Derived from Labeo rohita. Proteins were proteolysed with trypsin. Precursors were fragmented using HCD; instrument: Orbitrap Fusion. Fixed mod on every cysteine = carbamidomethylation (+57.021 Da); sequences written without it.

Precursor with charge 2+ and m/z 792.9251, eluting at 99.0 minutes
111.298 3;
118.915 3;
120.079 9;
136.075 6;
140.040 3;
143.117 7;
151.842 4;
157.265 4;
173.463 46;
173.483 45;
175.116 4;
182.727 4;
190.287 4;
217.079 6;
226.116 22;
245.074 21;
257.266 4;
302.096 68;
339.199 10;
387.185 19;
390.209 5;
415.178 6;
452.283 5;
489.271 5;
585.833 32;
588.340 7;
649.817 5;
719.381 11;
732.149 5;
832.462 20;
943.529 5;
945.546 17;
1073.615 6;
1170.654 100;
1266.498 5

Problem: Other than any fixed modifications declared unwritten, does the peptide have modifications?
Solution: No, nothing to report.

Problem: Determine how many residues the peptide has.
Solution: The peptide has 15 residues.

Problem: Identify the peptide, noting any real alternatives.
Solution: DEGIPQILMVVTGGR (confidence 0.99)

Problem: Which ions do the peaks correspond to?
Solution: [(175.12, "y1"), (217.08, "a2"), (226.12, "internal-PQ"), (245.07, "b2"), (302.10, "b3"), (339.20, "internal-IPQ"), (387.19, "a4"), (390.21, "y4"), (415.18, "b4"), (452.28, "internal-IPQI"), (489.27, "y5"), (585.83, "y11^2"), (588.34, "y6"), (719.38, "y7"), (832.46, "y8"), (945.55, "y9"), (1073.62, "y10"), (1170.65, "y11")]

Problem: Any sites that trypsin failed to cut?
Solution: No missed cleavages.

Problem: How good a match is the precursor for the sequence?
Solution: Calc. m/z 792.9243, error +1.0 ppm.

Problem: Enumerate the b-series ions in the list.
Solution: b2, b3 and b4.

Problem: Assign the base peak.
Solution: Ion y11 is the peak at m/z 1170.654: the last 11 residues (PQILMVVTGGR), charge 1+.